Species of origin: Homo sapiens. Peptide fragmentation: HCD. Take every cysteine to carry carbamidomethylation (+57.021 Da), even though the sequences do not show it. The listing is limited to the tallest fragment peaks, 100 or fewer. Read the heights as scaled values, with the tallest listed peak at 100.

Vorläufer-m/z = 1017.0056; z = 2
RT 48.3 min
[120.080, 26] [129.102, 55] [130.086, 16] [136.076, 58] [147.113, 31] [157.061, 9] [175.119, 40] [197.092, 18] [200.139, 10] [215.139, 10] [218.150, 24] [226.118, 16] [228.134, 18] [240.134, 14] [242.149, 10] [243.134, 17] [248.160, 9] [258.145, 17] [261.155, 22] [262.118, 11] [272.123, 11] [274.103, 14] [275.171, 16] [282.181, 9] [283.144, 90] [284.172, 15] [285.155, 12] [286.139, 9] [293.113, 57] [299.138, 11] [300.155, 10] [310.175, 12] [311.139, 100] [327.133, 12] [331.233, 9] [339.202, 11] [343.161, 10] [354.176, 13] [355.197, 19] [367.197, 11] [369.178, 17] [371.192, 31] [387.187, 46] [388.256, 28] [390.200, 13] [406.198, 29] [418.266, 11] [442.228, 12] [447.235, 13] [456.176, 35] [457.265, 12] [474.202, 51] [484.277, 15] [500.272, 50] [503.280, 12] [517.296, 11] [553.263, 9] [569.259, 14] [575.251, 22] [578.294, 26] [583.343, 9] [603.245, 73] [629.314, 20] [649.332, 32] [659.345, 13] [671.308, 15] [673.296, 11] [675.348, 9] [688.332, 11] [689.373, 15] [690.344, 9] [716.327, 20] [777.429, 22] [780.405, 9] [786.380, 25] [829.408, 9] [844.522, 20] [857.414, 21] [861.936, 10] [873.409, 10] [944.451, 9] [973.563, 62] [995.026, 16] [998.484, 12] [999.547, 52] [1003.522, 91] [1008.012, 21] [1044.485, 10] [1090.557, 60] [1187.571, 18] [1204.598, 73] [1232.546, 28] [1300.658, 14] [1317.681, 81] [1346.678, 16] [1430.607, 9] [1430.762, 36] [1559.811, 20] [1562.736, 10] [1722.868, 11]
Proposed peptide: FYYEILNSPEKACSLAK (prob. 99%)
Modified residues: only the fixed ones
Chemical formula: C93H141N21O28S
Mass error: -0.5 ppm
Intensity explained: 60%
Cleavages seen: 14 of 16
Order not shown by the fragments: F1-Y2, P9-E10
Assigned peaks:
120.080	immonium F
129.102	y1-H2O
130.086	y1-NH3
136.076	immonium Y
147.113	y1
200.139	y2-H2O
215.139	internal EI-CO
218.150	y2
228.134	internal LN
240.134	internal EK-H2O
243.134	internal EI
258.145	internal EK
283.144	a2
293.113	internal YE
299.138	internal YY-CO
311.139	b2
327.133	internal YY
331.233	y3
355.197	internal PEK
406.198	internal YEI
418.266	y4
442.228	internal SPEK
456.176	internal YYE
474.202	b3
569.259	internal YYEI
575.251	a4
578.294	y5
603.245	b4
649.332	y6
659.345	y12^2
673.296	internal PEKACS
688.332	a5
716.327	b5
777.429	y7
780.405	y14^2
829.408	b6
861.936	y15^2
1003.522	y9
1090.557	y10
1187.571	y11-NH3
1204.598	y11
1300.658	y12-NH3
1317.681	y12
1430.762	y13
1559.811	y14
1722.868	y15